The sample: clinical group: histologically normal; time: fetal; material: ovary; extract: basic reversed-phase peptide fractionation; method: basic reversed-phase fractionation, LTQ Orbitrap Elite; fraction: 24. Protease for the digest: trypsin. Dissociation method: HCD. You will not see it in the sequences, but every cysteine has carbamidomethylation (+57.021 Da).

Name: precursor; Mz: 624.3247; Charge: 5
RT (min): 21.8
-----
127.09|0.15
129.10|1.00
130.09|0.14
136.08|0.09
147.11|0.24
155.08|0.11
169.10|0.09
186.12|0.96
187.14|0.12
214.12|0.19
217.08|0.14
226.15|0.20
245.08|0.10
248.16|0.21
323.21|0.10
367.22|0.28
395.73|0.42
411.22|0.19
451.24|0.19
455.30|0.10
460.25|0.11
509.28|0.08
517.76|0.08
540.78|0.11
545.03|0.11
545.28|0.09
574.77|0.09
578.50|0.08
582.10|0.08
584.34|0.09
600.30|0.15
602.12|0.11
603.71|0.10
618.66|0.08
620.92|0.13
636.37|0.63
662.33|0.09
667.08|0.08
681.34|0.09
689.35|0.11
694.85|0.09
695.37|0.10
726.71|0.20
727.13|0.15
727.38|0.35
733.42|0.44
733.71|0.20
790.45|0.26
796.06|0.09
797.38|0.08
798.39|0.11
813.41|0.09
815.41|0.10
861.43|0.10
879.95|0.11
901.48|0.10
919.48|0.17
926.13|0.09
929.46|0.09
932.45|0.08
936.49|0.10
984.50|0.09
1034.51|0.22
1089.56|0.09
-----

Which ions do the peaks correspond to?
| m/z | ion |
|---|---|
| 147.11 | y1 |
| 248.16 | y2 |
| 411.22 | y3 |
| 636.37 | y5 |
| 733.42 | y6 |
| 367.22 | y6²⁺ |
| 790.45 | y7 |
| 395.73 | y7²⁺ |
| 919.48 | y8 |
| 460.25 | y8²⁺ |
| 1034.51 | y9 |
| 517.76 | y9²⁺ |
| 689.35 | y12²⁺ |
| 797.38 | y14²⁺ |
| 861.43 | y15²⁺ |
| 926.13 | y24³⁺ |
| 214.12 | b2 |
| 455.30 | b4 |
| 813.41 | b7 |
| 695.37 | b18³⁺ |
| 733.71 | b19³⁺ |
| 129.10 | y1-H2O |
| 130.09 | y1-NH3 |
| 901.48 | y8-H2O |
| 451.24 | y8-H2O²⁺ |
| 186.12 | a2 |
| 620.92 | p-NH3⁵⁺ |
| 127.09 | internal-GP-CO |
| 155.08 | internal-GP |
| 217.08 | internal-SE |
| 226.15 | internal-KP |
| 245.08 | internal-ED |
| 323.21 | internal-PPK |
| 584.34 | internal-PKETK |
| 136.08 | Imm-Y |

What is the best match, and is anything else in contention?
NVKLNEDKPKETKSEETLDEGPPKYTK [99%]